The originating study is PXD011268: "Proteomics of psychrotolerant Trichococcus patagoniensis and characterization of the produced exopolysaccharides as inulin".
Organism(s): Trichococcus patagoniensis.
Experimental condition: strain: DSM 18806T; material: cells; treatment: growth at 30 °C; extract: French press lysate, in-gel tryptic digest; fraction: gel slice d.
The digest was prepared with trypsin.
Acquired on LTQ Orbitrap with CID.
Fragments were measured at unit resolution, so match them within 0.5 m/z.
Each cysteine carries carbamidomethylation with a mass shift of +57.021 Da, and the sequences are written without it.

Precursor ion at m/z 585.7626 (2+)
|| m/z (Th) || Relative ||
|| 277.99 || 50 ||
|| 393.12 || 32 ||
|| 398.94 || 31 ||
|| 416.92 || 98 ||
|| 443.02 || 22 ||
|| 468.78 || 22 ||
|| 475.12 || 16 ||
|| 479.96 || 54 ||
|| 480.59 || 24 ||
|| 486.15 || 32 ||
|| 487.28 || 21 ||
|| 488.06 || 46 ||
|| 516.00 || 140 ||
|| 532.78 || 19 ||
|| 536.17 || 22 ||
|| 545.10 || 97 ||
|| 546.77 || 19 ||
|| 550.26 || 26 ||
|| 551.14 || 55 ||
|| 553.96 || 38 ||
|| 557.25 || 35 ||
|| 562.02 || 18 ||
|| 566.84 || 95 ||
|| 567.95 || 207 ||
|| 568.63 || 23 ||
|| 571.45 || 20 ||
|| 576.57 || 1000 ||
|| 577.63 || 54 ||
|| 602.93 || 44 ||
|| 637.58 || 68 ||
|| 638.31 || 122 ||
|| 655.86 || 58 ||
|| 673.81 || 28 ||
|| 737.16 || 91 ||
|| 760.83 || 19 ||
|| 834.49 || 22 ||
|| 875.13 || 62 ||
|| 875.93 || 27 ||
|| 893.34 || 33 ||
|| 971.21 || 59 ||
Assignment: QASM[Oxidation]VSASDMK
Confidence in the match: high
Mods: oxidation on M4
Calculated mass: 1169.5057 Da
Share of listed intensity explained: 63%
Cleavages seen: 7 of 10
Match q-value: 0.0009
From protein: Large ribosomal subunit protein bL35 (rpmI, A0A2T5IR04)
Protein positions: 46-56
Neutral mass: 1169.511 Da
Order taken from the database: Q1-A2, S3-M4, M10-K11
Fragment assignments: 277.99: y(2) | 393.12: y(3) | 416.92: b(4)-NH3 | 479.96: y(4) | 486.15: y(9)^2 | 516.00: b(5)-NH3 | 551.14: y(5) | 576.57: p-H2O^2 | 638.31: y(6) | 737.16: y(7) | 875.13: b(9)-H2O | 875.93: b(9)-H2O M+1 | 893.34: b(9) | 971.21: y(9)